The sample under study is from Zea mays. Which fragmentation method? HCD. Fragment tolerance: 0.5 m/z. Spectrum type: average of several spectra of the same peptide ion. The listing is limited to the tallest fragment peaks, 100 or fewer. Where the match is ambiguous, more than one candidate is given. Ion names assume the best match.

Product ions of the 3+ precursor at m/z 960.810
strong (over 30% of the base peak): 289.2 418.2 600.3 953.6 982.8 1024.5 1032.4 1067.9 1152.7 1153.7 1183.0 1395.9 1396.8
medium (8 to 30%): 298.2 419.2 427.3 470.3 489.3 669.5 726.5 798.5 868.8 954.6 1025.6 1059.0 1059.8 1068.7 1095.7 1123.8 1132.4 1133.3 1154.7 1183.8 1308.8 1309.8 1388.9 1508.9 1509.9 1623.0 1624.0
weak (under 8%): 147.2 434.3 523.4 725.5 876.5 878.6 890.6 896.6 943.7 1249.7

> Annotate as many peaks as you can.
147.2 is y1, 289.2 is b2, 418.2 is b3, 419.2 is b3 M+1, 489.3 is a4, 600.3 is b5-H2O, 669.5 is y6, 726.5 is y7, 868.8 is y19^2+, 878.6 is y9-H2O, 896.6 is y9, 953.6 is y10, 954.6 is y10 M+1, 982.8 is y21^2+, 1024.5 is y11, 1025.6 is y11 M+1, 1032.4 is y22^2+, 1067.9 is y23^2+, 1095.7 is y12, 1132.4 is y24^2+, 1152.7 is y13, 1153.7 is y13 M+1, 1183.0 is y25^2+, 1308.8 is y15, 1309.8 is y15 M+1, 1395.9 is y16, 1396.8 is y16 M+1, 1508.9 is y17, 1509.9 is y17 M+1, 1623.0 is y18, 1624.0 is y18 M+1

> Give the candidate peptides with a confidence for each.
[+42.0106]-MDEVTEAVNNLNISGVGAAGVAGAEGHKK
Probability: 99%